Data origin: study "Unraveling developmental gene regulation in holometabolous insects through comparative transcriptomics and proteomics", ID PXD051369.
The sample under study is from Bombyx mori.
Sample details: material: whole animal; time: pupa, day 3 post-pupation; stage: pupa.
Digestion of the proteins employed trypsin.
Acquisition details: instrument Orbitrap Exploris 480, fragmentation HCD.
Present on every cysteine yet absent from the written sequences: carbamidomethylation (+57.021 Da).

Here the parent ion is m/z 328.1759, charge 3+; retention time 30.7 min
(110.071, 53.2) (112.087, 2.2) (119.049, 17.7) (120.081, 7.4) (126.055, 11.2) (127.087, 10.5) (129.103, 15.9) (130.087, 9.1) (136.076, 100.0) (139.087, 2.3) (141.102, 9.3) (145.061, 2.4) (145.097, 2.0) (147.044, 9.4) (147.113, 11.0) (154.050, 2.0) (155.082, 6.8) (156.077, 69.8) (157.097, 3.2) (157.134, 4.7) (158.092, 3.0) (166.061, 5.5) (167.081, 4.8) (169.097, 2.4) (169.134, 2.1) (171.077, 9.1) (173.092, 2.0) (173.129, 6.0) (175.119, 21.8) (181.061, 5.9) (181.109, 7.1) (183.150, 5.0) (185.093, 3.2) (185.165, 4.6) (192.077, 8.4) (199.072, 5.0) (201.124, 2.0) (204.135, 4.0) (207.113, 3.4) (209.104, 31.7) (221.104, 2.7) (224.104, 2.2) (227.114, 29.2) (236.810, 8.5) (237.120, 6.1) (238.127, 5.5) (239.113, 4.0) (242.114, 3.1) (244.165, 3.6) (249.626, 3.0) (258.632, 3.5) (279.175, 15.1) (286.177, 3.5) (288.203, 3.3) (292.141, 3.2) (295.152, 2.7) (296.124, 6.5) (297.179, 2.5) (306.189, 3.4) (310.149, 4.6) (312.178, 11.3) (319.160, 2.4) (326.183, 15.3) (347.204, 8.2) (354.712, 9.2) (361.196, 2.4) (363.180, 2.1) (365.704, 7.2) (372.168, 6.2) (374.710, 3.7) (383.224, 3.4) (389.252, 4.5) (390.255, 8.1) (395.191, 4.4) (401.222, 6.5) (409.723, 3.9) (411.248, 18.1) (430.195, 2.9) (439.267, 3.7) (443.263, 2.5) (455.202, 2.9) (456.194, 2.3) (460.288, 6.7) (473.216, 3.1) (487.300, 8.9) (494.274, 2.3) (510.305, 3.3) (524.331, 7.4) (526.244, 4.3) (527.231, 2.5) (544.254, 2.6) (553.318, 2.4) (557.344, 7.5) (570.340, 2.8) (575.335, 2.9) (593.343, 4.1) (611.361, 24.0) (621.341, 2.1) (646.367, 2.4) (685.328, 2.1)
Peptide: YAHTAIVAH (near certain)
PTMs: none
Formula: C45H67N13O12
Theoretical neutral mass: 981.5032 Da
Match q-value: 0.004
Order not shown by the fragments: Y1-A2
Matched peaks: 136.076 is imm. Y; 156.077 is y1; 110.071 is imm. H; 209.104 is y2-H2O; 227.114 is y2; 326.183 is y3; 365.704 is y7-H2O^2; 155.082 is int TA-H2O; 401.222 is y8-H2O^2; 372.168 is b3; 310.149 is int AHT; 526.244 is b5-H2O; 593.343 is y6-H2O; 239.113 is int HT; 439.267 is y4; 374.710 is y7^2; 286.177 is int TAI; 207.113 is a2; 510.305 is y5; 292.141 is int AHT-H2O; 473.216 is b4; 455.202 is b4-H2O; 221.104 is int HT-H2O; 544.254 is b5; 173.092 is int TA; 145.097 is int TA-CO